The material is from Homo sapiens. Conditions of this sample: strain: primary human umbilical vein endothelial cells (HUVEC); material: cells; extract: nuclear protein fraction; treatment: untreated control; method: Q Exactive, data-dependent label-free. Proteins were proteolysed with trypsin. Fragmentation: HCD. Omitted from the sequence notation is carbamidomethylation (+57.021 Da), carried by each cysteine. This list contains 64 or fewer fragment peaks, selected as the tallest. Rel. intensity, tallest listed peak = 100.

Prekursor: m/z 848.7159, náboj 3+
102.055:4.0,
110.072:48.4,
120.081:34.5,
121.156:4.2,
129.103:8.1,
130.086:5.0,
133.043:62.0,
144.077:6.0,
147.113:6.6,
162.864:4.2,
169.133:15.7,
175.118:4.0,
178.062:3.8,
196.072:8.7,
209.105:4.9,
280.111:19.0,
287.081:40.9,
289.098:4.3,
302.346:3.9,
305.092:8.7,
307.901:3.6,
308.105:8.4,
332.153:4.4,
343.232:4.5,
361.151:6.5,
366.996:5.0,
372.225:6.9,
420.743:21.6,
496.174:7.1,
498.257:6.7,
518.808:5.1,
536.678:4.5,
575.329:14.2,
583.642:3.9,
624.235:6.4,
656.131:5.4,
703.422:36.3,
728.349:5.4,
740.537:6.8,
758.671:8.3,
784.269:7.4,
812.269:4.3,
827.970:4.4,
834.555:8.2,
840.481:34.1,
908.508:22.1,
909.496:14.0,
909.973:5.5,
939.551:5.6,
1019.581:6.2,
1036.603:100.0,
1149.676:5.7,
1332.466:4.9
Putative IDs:
1. GSCFCN[Deamidated]GHADQCIPVHGFRPVK (leaning)
2. GSCFCNGHADQ[Deamidated]CIPVHGFRPVK (doubtful)
Protein: Netrin-4 (NTN4, Q9HB63)
Protein positions: 260-281
Neutral mass: 2543.126 Da
Marked peaks for the leading candidate: 110.072 = imm(H), 120.081 = imm(F), 129.103 = y1-H2O, 130.086 = y1-NH3, 133.043 = imm(C(cam)), 147.113 = y1, 280.111 = int(CF-CO), 287.081 = b3-H2O, 289.098 = int(QC), 305.092 = b3, 308.105 = int(CF), 343.232 = y3, 420.743 = y7++, 498.257 = int(HGFR), 518.808 = y9++, 703.422 = y6, 840.481 = y7, 939.551 = y8, 1019.581 = y9-NH3, 1036.603 = y9, 1149.676 = y10